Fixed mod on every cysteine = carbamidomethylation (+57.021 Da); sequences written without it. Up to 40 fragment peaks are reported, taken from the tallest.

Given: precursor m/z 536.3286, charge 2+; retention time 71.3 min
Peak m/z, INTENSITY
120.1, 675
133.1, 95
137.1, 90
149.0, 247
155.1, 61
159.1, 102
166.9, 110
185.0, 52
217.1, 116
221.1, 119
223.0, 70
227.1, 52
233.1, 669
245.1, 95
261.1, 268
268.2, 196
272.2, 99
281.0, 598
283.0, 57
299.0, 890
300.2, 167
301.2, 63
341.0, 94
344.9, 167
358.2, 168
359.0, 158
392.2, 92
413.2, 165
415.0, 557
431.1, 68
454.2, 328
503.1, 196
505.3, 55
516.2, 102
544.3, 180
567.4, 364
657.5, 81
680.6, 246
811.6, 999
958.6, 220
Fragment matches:
- 120.1: immonium F
- 137.1: y1-H2O
- 155.1: y1
- 159.1: immonium W
- 233.1: a2
- 261.1: b2
- 268.2: y2
- 341.0: y5 2+
- 392.2: b3
- 454.2: y3
- 505.3: b4
- 567.4: y4
- 680.6: y5
- 811.6: y6
- 958.6: y7
Peptide: LFMILWLK[+8.0142]
Probability: 99%
Mods: a heavy SILAC label on K8; Formula: C49[13C]6H86N8[15N]2O9S; Bond coverage: 7 of 7; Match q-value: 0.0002; Residues whose order the peaks leave open: none

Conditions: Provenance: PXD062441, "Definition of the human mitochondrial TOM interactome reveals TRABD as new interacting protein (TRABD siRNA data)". The sample is from Homo sapiens. SILAC-labelled HEK293 Flp-In T-REx cells, siRNA knockdown for 72 h, equal lysate amounts mixed, urea lysis, reduction/alkylation, tryptic in-solution digestion; Vanquish Neo UHPLC coupled to Orbitrap Ascend Tribrid. Sample conditions: strain: HEK293 Flp-In T-REx; material: whole cell lysate; medium: SILAC DMEM high glucose with 10% dialyzed FBS; time: 72 h after siRNA transfection; silac mix: TRABD siRNA versus non-targeting siRNA. The digestion used trypsin. MS instrument: Orbitrap Ascend | fragmentation: HCD. Fragments were measured at unit resolution, so match them within 0.5 m/z.